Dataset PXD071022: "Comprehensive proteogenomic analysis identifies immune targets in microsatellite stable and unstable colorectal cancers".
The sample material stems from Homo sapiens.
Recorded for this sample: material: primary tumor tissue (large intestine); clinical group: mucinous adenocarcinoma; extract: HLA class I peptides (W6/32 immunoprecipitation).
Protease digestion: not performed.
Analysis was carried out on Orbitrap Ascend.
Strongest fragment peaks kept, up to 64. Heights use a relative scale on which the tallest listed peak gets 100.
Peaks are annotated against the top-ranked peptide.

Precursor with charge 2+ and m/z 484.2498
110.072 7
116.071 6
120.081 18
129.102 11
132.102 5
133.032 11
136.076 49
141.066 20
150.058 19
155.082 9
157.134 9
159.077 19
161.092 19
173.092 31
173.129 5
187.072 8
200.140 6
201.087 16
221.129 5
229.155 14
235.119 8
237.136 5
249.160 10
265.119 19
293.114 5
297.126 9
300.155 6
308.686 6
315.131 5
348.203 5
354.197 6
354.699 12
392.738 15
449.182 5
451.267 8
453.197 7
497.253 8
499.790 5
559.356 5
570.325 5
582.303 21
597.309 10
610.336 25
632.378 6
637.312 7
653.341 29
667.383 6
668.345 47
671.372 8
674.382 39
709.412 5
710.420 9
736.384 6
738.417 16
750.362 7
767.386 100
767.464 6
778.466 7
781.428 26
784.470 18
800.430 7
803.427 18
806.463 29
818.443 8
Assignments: 120.081 = Imm-F, 150.058 = y1, 159.077 = a2, 187.072 = b2, 297.126 = y2, 300.155 = b3, 570.325 = b6, 597.309 = y5, 668.345 = y6, 671.372 = b7, 781.428 = y7, 800.430 = b8-18, 818.443 = b8
Interpretation: GEIAKATFM 99%
Intensity explained: 21%; Cleavages seen: 6 of 8; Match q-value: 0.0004; Precursor neutral mass: 966.485 Da